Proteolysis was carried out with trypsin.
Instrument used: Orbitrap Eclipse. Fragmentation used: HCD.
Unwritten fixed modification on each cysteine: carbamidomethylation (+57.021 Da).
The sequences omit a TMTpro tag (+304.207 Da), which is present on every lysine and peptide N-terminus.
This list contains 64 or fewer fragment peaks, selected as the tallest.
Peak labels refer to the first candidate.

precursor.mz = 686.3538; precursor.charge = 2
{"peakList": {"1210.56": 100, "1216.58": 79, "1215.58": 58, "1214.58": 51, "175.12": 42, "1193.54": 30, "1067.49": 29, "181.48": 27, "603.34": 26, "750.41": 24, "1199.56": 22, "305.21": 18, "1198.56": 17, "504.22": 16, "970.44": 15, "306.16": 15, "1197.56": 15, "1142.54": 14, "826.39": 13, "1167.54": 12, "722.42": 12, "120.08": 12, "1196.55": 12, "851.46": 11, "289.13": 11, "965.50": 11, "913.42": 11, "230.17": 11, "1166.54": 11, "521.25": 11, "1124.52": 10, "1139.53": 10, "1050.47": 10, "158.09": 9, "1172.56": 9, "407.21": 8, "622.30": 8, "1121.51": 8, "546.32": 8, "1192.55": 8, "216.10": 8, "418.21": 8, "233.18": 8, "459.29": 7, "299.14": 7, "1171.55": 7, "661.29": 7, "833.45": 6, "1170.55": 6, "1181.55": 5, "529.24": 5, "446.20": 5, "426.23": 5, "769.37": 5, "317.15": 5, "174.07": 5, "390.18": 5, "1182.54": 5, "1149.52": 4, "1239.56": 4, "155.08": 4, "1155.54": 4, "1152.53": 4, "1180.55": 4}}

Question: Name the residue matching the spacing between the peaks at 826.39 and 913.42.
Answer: Measured gap 87.03 versus residue mass 87.03: a match to serine (S).

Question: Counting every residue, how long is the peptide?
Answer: Residues: 10.

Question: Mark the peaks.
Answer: y1 +R 175.12, y2 +M 306.16, y3 +T 407.21, y4 +N 521.25, y5 +T 622.30, y6 +F 769.37, y7 +G 826.39, y8 +S 913.42, y9 +G 970.44, b2 +PG 459.29, b3 +S 546.32, b4 +G 603.34, b5 +F 750.41, b6 +T 851.46, b7 +N 965.50, y1-NH3 158.09, y2-NH3 289.13, y3-NH3 390.18, y4-NH3 504.22, b6-H2O 833.45, a5 722.42, int(TNT-H2O) 299.14, int(TNT) 317.15, imm. F 120.08, intact tag 305.21

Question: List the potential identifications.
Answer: PGSGFTNTMR [secure]

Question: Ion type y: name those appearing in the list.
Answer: y1, y2, y3, y4, y5, y6, y7, y8 and y9.